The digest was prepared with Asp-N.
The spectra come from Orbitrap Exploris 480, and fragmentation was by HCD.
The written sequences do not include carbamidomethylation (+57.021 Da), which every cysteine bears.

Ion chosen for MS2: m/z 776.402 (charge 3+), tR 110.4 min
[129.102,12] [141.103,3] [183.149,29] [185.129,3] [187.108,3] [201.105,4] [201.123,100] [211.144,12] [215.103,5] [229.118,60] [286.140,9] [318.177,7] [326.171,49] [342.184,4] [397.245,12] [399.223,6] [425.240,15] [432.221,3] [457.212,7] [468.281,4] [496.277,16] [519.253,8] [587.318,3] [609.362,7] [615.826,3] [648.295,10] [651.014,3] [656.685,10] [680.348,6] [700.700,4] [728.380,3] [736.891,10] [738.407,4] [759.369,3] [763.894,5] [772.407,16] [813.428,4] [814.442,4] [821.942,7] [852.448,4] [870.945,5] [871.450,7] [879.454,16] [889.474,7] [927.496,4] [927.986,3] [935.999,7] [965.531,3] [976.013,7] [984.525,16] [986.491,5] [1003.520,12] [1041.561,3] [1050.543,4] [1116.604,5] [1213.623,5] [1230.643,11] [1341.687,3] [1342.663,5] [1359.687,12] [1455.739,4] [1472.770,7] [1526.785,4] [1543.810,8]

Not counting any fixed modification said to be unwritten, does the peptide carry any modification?
No.

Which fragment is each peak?
m/z 201.12: a2
m/z 229.12: b2
m/z 326.17: PLD internal
m/z 183.15: PL-CO internal
m/z 496.28: PLDVA internal
m/z 984.53: y18++
m/z 772.41: y14++
m/z 879.45: y16++
m/z 425.24: PLDV internal
m/z 211.14: PL internal
m/z 1359.69: y12
m/z 1003.52: y9
m/z 1230.64: y11
m/z 648.30: y6
m/z 656.69: y18+++
m/z 736.89: y13++
m/z 286.14: DVA internal
m/z 1543.81: y14
m/z 519.25: y5
m/z 1472.77: y13
m/z 889.47: y8
m/z 821.94: y15++
m/z 318.18: y3
m/z 936.00: y17++
m/z 609.36: PLDVAL internal
m/z 457.21: b4
m/z 976.01: y18-NH3++
m/z 871.45: y16-NH3++ isotope
m/z 680.35: y12++
m/z 399.22: LDVA internal
m/z 1342.66: y12-NH3
m/z 870.95: y16-NH3++
m/z 763.89: y14-NH3++
m/z 1116.60: y10
m/z 215.10: DV internal
m/z 986.49: y9-NH3
m/z 1213.62: y11-NH3
m/z 1455.74: y13-NH3
m/z 1526.79: y14-NH3
m/z 813.43: y15-NH3++
m/z 342.18: IMP internal
m/z 187.11: DV-CO internal
m/z 759.37: y7-NH3
m/z 432.22: y4
m/z 185.13: AL internal
m/z 615.83: y11++
m/z 728.38: y13-NH3++
m/z 1341.69: y12-H2O

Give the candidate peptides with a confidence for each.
{"DIMPLDVALENLNLKESNKGN": 0.99}